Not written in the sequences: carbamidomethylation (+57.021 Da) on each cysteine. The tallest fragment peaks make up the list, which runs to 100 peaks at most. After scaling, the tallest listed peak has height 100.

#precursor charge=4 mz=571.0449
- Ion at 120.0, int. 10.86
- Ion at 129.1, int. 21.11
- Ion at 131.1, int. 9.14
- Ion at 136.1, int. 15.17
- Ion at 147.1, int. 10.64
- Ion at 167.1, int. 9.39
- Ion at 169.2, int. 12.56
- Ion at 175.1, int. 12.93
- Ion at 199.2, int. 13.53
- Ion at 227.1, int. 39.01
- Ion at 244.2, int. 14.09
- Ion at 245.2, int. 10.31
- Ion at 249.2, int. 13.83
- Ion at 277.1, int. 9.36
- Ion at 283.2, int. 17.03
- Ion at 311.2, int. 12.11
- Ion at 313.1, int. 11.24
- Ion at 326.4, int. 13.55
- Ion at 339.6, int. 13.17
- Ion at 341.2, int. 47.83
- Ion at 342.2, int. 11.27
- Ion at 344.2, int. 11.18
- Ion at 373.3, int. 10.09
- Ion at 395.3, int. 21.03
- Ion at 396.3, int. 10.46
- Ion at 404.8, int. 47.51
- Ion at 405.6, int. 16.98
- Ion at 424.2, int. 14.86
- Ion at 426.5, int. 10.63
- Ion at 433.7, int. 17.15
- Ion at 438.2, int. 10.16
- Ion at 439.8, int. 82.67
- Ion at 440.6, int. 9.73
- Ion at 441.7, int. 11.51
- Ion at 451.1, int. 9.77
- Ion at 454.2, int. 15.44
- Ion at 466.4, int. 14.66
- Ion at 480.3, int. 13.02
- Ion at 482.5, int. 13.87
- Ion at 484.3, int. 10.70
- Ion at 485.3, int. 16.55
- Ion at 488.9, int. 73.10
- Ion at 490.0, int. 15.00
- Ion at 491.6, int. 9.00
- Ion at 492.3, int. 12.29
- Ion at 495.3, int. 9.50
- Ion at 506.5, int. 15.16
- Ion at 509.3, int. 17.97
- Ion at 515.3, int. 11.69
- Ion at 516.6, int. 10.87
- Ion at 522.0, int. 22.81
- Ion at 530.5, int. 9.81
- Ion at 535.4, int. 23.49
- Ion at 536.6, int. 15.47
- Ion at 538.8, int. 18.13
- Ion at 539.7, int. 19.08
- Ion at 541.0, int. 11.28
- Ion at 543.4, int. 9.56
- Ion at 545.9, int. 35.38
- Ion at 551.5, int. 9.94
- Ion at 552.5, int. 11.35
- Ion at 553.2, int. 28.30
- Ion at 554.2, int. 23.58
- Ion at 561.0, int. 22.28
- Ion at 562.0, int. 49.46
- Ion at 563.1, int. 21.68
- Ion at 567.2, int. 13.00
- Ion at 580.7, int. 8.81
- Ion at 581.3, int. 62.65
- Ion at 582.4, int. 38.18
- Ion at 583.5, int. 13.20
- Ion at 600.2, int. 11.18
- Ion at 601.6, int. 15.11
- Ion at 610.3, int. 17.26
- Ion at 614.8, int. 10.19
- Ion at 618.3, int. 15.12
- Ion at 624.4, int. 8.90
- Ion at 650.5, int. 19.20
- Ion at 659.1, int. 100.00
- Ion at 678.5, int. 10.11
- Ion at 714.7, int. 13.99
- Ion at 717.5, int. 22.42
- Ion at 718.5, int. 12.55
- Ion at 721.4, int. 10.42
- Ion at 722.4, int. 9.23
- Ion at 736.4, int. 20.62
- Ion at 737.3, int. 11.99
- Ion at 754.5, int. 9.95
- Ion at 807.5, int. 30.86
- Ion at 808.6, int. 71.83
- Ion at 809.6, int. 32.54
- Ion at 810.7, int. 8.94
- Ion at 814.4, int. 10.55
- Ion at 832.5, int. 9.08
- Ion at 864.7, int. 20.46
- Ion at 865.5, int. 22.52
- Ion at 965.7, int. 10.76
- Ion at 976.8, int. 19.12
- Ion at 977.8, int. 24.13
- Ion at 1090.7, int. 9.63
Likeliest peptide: ASPPTVADPEPENPAPATHVKR
Reliability: confident, 99%
Chemical formula: C99H157N29O33 | Calculated mass: 2280.1499 Da | Mass error: +0.3 ppm | Matched intensity: 29% | Backbone bonds with an ion: 8 of 21 | Source protein: Uncharacterized protein (TGME49_238380, A0A125YKM9) | Residues: 140-161 | Species: Toxoplasma gondii | Neutral mass: 2280.150 Da
Annotation: 175.1 y(1), 808.6 y(7), 404.8 y(7)++, 488.9 y(9)++, 1090.7 y(10), 545.9 y(10)++, 659.1 y(12)++, 439.8 y(12)+++, 454.2 b(5), 553.2 b(6), 624.4 b(7), 721.4 b(8)-H2O, 131.1 a(2), 610.3 y(11)++ or y(17)+++, 809.6 y(7) M+1

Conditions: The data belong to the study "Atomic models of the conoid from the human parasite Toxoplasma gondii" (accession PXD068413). Source organism: Toxoplasma gondii. Isolated conoid preparation run on 12% Bis-Tris SDS-PAGE, lanes cut into three sections and pooled, in-gel trypsin digestion; 2 h gradient on C18 CSH nanocolumn, Orbitrap Eclipse OT-IT-HCD. Protein digestion was performed with trypsin. Which instrument? Orbitrap Eclipse. Fragment masses are of low resolution, good to about 0.5 m/z.